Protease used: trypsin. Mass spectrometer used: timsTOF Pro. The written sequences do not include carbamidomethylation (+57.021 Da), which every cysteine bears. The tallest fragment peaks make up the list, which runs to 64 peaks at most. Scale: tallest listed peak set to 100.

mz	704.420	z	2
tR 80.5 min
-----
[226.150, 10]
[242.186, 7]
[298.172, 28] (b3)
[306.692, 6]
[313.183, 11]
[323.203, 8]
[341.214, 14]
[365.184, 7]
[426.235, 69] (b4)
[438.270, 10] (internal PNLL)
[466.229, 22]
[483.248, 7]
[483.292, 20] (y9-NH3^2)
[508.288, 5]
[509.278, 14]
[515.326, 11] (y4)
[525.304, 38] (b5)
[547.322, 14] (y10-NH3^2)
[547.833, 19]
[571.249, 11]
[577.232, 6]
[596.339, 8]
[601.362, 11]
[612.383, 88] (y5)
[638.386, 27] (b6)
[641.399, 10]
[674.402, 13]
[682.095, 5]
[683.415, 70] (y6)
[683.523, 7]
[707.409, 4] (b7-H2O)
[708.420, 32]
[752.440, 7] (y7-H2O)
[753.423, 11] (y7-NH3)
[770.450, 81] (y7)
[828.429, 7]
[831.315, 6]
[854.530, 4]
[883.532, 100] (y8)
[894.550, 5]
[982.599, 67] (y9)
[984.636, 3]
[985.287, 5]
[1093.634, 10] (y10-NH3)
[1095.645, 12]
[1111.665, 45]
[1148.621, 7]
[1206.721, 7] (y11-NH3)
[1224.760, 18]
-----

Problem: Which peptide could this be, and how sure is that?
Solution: (+42.01)-AALQVLSAPNLLR, high, 99%

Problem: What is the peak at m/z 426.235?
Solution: m/z 426.235 is assigned as b4, that is, the first 4 residues (AALQ), charge 1+.

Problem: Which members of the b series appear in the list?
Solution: b3, b4, b5 and b6.